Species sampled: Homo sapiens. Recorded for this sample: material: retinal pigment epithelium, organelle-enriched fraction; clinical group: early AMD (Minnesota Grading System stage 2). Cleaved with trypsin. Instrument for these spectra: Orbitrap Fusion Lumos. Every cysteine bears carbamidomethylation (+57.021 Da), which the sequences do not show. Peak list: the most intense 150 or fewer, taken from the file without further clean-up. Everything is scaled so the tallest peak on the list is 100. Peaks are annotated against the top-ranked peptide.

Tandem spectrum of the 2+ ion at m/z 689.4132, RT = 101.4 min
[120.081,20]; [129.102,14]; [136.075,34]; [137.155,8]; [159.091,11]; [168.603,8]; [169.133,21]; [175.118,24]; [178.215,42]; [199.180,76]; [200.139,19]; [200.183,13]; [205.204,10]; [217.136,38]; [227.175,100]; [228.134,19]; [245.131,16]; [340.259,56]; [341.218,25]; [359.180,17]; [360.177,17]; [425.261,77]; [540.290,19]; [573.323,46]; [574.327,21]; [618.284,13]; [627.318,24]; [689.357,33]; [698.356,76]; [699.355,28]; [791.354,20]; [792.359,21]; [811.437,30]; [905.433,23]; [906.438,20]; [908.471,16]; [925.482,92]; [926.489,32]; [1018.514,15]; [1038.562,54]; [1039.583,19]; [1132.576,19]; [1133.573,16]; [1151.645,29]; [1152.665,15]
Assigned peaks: 175.118 y_1+, 425.261 y_3+, 540.290 y_4+, 627.318 y_5+, 698.356 y_6+, 811.437 y_7+, 925.482 y_8+, 1038.562 y_9+, 1151.645 y_10+, 227.175 b_2+, 340.259 b_3+, 199.180 a_2+, 200.139 internal LN-CO, 228.134 internal LN, 341.218 internal LLN, 200.183 a_2+ iso1, 699.355 y_6+ iso1, 926.489 y_8+ iso1
What it could be: {"LLLLNLASN(deam)HLR": 0.99}
Elemental formula: C62H108N18O17
Theoretical neutral mass: 1376.8140 Da
Mass error: -1.6 ppm
Intensity explained: 59%
Protein: Chondroadherin-like protein (CHADL, Q6NUI6)
Position in protein: 112-123
Taxon: Homo sapiens